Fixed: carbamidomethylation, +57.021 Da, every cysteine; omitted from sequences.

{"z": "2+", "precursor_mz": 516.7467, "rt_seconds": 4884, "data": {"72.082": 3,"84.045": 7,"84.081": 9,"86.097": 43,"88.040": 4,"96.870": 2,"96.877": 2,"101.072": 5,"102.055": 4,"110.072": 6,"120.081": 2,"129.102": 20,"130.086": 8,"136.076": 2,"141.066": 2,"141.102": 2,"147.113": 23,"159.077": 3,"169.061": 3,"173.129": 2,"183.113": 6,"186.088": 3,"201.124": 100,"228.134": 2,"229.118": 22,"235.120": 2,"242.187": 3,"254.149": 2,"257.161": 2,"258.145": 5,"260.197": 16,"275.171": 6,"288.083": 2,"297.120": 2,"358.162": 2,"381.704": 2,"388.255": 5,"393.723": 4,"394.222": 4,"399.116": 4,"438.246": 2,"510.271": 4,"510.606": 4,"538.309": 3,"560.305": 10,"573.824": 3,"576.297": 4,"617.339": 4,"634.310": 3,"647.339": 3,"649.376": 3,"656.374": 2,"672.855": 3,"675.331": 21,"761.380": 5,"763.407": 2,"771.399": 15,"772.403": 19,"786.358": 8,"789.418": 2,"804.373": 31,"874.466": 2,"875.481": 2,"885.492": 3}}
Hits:
* DLEDGDLQK (99%)
Elemental formula: C42H69N11O19
Calculated monoisotopic mass: 1031.4771 Da
Matched intensity: 67%
Backbone bonds with an ion: 6 of 8
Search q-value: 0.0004
Measured neutral mass: 1031.479 Da
Residues the ladder does not order: D1-L2, G5-D6
What each peak is:
- y1, 147.11
- y2, 275.17
- y3, 388.26
- y5, 560.31
- y6, 675.33
- y7, 804.37
- b2, 229.12
- b3, 358.16
- y1-H2O, 129.10
- y1-NH3, 130.09
- y2-H2O, 257.16
- y2-NH3, 258.15
- y7-H2O, 786.36
- a1, 88.04
- a2, 201.12
- internal-DGD, 288.08
- imm E-H2O, 84.05
- imm K-NH3, 84.08
- imm L/I, 86.10
- imm Q, 101.07
- imm E, 102.06

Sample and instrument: Sample details: organism: Synechococcus; treatment: cyanophage infection. Proteins were cut into peptides with trypsin. The fragmentation method was HCD, and the measurements were made on Q Exactive.